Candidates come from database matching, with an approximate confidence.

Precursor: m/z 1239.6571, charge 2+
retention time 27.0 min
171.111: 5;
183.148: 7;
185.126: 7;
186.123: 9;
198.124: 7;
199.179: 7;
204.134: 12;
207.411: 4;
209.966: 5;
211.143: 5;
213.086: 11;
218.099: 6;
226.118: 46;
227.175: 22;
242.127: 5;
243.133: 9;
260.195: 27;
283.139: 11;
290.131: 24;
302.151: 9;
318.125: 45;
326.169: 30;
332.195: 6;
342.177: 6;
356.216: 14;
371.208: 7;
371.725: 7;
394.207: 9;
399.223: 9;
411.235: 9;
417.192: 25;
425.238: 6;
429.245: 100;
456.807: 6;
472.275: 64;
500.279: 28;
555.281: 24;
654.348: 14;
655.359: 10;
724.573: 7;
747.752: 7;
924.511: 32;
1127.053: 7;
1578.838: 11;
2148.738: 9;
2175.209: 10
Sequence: WMVALDGKPLASGEVPLDVAPQGK (0.90)
Monoisotopic mass: 2477.2988 Da | Share of listed intensity explained: 48% | Bonds covered: 7 of 23 | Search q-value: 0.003 | Neutral mass: 2477.300 Da
Peak assignments:
204.134,y2
332.195,y3
429.245,y4
500.279,y5
924.511,y9
318.125,b2
417.192,b3
186.123,y2-H2O
411.235,y4-H2O
290.131,a2
283.139,int PQG
302.151,int MVA
326.169,int EVP
399.223,int VALD
425.238,int VPLD

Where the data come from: Digestion was done with trypsin. Spectra were acquired by HCD fragmentation.